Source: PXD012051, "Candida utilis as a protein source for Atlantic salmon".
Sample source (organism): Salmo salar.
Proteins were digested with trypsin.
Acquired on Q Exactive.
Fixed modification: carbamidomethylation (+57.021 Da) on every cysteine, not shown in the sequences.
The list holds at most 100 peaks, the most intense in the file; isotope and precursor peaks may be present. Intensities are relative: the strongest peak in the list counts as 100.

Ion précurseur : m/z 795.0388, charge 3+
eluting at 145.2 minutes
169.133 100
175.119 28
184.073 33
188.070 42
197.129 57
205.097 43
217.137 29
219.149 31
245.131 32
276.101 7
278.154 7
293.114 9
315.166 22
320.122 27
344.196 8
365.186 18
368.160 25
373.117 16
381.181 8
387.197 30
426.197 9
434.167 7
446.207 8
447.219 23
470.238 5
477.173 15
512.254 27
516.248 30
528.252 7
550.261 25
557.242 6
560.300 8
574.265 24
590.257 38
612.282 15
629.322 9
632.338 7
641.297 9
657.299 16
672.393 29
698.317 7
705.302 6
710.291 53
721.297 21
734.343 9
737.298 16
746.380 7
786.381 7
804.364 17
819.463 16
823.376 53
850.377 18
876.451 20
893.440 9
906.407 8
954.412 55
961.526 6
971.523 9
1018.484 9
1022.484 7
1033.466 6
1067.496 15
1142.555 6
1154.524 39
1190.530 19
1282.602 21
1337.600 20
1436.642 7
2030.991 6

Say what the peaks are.
590.257 = b5 | 512.254 = y4 | 1337.600 = y11 | 1190.530 = y10 | 365.186 = y3 | 850.377 = b7 | 804.364 = y6 | 737.298 = b6 | 477.173 = b4 | 1018.484 = y8 | 641.297 = y5 | 786.381 = b7-CH4SO | 278.154 = y2 | 276.101 = b2

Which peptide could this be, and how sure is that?
1) M[+15.9949]QSNIM[+15.9949]IPVFGDLTYEFSMK (near certain)